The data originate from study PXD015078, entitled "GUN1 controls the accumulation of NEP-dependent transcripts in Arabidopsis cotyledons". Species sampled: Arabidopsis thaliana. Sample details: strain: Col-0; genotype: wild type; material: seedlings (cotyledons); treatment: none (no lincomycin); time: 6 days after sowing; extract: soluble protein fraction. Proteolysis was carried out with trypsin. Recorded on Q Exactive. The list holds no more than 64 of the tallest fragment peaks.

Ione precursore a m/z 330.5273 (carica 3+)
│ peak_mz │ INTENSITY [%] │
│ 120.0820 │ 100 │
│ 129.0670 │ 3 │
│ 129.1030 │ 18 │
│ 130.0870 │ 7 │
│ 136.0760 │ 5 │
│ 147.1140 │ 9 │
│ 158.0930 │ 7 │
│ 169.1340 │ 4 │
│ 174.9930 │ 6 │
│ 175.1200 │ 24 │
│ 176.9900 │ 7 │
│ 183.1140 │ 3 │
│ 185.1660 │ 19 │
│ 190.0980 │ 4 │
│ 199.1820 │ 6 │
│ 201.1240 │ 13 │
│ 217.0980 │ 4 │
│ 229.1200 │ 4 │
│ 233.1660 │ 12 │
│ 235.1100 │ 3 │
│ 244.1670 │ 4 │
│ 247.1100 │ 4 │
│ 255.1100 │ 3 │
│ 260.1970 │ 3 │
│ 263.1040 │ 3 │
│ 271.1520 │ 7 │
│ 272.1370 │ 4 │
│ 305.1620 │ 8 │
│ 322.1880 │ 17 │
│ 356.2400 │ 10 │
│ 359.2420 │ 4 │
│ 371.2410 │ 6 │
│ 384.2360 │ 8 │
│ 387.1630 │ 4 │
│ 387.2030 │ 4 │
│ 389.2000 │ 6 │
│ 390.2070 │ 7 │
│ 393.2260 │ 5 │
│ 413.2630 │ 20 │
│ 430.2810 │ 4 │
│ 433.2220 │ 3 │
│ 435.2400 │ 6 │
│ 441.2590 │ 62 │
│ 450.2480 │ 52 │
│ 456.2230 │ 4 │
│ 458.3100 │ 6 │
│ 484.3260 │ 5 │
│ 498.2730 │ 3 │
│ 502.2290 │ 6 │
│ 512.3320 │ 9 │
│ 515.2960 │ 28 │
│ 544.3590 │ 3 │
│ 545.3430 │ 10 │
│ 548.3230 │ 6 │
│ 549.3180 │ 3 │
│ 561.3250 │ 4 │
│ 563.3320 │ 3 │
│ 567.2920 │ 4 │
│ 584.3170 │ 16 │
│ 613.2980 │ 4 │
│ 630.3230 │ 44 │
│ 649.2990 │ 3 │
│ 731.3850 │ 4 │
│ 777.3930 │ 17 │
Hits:
#1 RGGLGVGAFR (prob. 0.99)
PTMs: none
Elemental formula: C43H72N16O11
Backbone bonds with an ion: 7 of 9
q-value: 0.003
Precursor neutral mass: 988.560 Da
Cleavage: one end was not made by the enzyme
Residues whose order the peaks leave open: R1-G3
Fragment matches: 120.0820 immonium F | 129.0670 internal-GA | 158.0930 y1-NH3 | 175.1200 y1 | 271.1520 b3 | 305.1620 y2-NH3 | 322.1880 y2 | 356.2400 a4 | 384.2360 b4 | 393.2260 y3 | 413.2630 a5 | 433.2220 y4-NH3 | 441.2590 b5 | 450.2480 y4 | 549.3180 y5